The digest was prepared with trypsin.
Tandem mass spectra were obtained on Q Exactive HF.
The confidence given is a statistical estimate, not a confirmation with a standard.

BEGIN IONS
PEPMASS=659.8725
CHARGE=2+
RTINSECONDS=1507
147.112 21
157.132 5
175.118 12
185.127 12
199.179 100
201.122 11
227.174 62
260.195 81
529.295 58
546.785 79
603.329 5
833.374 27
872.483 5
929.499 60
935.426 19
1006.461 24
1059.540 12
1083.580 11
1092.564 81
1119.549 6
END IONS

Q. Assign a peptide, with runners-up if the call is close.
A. ILYGGSAKPGN(deam)IK
Chance of being right: 99%

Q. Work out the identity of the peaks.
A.
* 147.11 = y1
* 199.18 = a2
* 227.17 = b2
* 260.20 = y2
* 529.30 = y5
* 546.79 = y11²⁺
* 603.33 = y12²⁺
* 872.48 = y9
* 929.50 = y10
* 1059.54 = b11
* 1092.56 = y11

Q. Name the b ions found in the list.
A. b2 and b11.

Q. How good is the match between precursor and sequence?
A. The expected m/z is 659.8719, making the error +0.9 ppm.

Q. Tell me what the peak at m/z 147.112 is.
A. m/z 147.112: y1, the last residue (K), charge 1+.